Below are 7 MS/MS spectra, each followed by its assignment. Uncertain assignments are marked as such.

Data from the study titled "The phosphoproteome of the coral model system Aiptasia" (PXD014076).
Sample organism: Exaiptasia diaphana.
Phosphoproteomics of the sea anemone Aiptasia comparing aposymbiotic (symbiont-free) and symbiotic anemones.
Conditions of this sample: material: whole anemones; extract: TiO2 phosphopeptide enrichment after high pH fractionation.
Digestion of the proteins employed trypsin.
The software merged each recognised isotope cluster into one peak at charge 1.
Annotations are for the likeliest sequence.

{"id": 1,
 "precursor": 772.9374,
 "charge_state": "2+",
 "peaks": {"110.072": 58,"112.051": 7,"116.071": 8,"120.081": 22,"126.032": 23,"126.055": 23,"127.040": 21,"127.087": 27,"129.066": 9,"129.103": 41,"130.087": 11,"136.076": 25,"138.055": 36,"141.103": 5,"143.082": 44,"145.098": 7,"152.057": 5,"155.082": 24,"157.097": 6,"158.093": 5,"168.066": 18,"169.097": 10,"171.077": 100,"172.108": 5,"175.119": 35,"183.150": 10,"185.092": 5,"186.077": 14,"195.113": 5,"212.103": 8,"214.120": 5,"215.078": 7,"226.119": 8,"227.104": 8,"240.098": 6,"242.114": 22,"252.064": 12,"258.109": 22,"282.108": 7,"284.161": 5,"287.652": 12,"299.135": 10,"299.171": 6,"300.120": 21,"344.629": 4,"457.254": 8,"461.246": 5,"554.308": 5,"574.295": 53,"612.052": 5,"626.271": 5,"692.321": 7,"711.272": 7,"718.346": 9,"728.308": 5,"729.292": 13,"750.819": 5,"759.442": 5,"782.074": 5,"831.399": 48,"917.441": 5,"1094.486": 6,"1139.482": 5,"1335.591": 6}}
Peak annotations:
y2-H2O 129.066
Peptide: KLSLLGRPS(+79.97)RPIGA
ID confidence: 35%
Alternatives: KLS(+79.97)LLGRPSRPIGA, 25%; none of these, 40%
Too few site-determining ions to place the modification firmly.

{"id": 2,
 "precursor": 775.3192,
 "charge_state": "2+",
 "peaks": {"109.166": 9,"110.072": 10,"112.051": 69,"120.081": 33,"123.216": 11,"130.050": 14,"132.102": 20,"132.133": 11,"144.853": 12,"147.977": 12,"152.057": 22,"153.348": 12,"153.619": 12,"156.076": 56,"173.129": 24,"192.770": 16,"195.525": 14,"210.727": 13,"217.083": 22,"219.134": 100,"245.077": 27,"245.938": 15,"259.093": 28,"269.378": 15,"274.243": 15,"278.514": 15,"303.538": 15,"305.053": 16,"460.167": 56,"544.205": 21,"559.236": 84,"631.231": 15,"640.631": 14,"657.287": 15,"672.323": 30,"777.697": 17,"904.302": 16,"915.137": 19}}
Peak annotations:
y1 132.102
y2 219.134
b2 245.077
b4 460.167
b5 559.236
b6 672.323
a2 217.083
imm. F 120.081
Peptide: DESQVITS(+79.97)DFESL
ID confidence: 75%
Alternatives: DESQVIT(+79.97)SDFESL, 25%
Too few site-determining ions to place the modification firmly.

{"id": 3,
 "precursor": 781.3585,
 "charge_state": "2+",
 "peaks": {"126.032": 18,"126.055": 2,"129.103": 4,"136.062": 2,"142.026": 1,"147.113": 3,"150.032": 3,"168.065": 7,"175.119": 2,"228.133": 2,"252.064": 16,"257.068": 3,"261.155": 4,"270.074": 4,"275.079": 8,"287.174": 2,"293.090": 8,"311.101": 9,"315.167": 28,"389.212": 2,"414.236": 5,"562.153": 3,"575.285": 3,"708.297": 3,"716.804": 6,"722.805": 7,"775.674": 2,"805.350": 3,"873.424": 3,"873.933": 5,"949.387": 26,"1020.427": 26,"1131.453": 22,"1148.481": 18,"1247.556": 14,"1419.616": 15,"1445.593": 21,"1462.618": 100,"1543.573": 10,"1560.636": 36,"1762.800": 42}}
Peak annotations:
y1 147.113
y3 389.212
y5 575.285
y9 949.387
y10 1020.427
y11 1148.481
y12 1247.556
b3 315.167
b4 414.236
y1-H2O 129.103
y11-NH3 1131.453
a3 287.174
Peptide: SNLVQAGSDDADNQK
ID confidence: 99%

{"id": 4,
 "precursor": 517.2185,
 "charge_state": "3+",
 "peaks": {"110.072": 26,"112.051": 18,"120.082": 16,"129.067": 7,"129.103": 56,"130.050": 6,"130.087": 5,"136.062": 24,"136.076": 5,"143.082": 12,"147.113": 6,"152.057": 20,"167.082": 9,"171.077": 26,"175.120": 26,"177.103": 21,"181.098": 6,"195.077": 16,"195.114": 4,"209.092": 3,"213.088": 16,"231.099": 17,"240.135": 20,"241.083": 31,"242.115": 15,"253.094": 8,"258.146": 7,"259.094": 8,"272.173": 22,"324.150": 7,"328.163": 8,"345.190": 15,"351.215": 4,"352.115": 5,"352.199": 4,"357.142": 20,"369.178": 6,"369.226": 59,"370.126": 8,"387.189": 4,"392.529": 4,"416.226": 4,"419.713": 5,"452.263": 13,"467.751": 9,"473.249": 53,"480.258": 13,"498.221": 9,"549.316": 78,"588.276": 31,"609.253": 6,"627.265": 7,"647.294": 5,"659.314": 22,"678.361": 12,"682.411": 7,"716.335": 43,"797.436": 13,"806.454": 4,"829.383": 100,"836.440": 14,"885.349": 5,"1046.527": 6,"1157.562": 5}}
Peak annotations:
y1 175.120
y2 272.173
y3 369.226
y5 647.294
y5++ 324.150
b2 259.094
y3-H2O 351.215
y3-NH3 352.199
y4-H3PO4 452.263
y5-H3PO4 549.316
y6-H3PO4 678.361
y7-H3PO4 806.454
b2-H2O 241.083
b3-H2O 370.126
b7-H2O 885.349
a2 231.099
int. EEK-H2O 369.178
int. EEK 387.189
Peptide: EEEEEKEPT(+79.97)PPR
ID confidence: 99%

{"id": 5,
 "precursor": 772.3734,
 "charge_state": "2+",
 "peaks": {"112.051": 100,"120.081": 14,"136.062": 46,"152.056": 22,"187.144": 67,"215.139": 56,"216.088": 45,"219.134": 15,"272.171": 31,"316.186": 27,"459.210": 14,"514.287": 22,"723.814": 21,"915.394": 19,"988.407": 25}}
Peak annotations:
y2 219.134
y5 514.287
y8 915.394
b2 215.139
b3 316.186
a2 187.144
Peptide: TLTIEAPHS(+79.97)PPTLS
ID confidence: 90%

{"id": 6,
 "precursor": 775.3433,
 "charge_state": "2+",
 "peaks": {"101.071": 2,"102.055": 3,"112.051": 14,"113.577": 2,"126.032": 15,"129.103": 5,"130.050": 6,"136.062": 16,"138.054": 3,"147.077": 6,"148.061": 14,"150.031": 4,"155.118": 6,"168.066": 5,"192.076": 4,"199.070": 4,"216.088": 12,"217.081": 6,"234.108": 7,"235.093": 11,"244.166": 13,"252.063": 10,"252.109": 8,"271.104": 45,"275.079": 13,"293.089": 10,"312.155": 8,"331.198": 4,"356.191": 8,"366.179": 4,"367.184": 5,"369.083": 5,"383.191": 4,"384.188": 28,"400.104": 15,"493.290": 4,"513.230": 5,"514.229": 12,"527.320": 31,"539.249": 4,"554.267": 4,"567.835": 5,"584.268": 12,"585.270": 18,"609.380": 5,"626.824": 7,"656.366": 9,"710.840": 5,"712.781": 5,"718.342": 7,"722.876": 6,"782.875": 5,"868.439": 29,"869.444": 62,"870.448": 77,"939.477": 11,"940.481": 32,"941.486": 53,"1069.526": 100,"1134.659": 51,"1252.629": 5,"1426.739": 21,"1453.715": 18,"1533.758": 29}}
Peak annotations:
y2 244.166
y3 331.198
y5 527.320
y6 656.366
y8 868.439
y9 939.477
b3 369.083
y1-H2O 129.103
b3-H3PO4 271.104
b4-H3PO4 384.188
b5-H3PO4 513.230
b6-H3PO4 584.268
imm. E 102.055
Peptide: S(+79.97)NSIEAPDEPVSPK
ID confidence: 85%
Alternatives: SNS(+79.97)IEAPDEPVSPK, 15%
Too few site-determining ions to place the modification firmly.

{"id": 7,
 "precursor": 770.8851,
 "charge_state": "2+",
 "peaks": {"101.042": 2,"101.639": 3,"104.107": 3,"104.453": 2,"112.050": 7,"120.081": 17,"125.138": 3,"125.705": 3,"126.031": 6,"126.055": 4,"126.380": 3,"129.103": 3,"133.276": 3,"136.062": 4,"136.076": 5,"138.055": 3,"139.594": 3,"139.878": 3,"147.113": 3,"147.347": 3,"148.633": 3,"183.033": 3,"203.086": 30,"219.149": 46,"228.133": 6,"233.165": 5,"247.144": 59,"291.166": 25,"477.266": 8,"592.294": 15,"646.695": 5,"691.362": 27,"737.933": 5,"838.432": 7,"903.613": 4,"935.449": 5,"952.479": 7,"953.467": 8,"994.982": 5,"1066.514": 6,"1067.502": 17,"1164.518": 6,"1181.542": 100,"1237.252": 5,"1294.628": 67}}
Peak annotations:
y1 147.113
y3 291.166
y5 477.266
y6 592.294
y7 691.362
y8 838.432
y9 952.479
y10 1067.502
y11 1181.542
y12 1294.628
b2 247.144
y1-H2O 129.103
y9-NH3 935.449
y11-NH3 1164.518
a2 219.149
int. IN 228.133
imm. F 120.081
y9 isotope 953.467
Peptide: VFINN(+0.98)NFVDSVSGK
ID confidence: 55%
Alternatives: VFIN(+0.98)NNFVDSVSGK, 25%; VFINNN(+0.98)FVDSVSGK, 20%
Too few site-determining ions to place the modification firmly.